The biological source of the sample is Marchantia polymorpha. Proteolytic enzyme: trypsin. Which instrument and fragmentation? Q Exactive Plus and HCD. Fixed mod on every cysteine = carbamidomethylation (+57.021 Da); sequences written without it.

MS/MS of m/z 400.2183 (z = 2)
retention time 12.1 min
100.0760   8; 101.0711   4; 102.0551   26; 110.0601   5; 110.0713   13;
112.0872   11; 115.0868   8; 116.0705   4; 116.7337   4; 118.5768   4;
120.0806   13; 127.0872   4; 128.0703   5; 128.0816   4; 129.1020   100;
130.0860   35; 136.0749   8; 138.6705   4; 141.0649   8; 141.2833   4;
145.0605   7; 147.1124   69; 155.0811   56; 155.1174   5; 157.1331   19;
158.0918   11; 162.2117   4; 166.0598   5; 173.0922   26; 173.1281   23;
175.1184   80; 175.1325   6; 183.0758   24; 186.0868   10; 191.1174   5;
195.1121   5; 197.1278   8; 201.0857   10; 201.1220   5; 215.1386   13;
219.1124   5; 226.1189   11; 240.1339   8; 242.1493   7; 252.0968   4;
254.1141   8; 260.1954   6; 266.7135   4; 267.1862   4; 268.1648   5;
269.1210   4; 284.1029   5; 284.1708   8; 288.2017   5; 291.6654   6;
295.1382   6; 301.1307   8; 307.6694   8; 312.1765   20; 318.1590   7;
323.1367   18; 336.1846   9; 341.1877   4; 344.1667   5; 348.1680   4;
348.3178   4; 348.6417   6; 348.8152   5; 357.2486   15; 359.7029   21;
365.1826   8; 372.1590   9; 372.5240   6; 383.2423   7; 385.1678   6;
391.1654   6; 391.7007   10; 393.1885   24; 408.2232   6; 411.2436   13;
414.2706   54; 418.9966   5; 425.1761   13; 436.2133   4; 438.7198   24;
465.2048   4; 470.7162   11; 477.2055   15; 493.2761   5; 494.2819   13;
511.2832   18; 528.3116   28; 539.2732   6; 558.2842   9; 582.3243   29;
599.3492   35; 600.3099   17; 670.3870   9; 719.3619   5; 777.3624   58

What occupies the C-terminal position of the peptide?
Lysine, i.e. K.

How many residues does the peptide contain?
Its length is 8 residues.

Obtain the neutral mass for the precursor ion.
From (m/z − 1.00728) × 2 we get 798.422 Da.

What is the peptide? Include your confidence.
* EAANGPLK (prob. 99%)

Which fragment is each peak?
a1: 102.0551
y1-H2O: 129.1020
y1-NH3: 130.0860
y1: 147.1124
a2: 173.0922
b2-H2O: 183.0758
b2: 201.0857
b3-H2O: 254.1141
y2: 260.1954
internal-GPL: 268.1648
internal-NGP: 269.1210
y6-NH3^2: 291.6654
y3: 357.2486
precursor-NH3^2: 391.7007
y4: 414.2706
b5-H2O: 425.1761
y5-NH3: 511.2832
y5: 528.3116
y6-NH3: 582.3243
y6: 599.3492
y7: 670.3870

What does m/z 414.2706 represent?
Assignment for m/z 414.2706: y4, i.e. the last 4 residues (GPLK), charge 1+.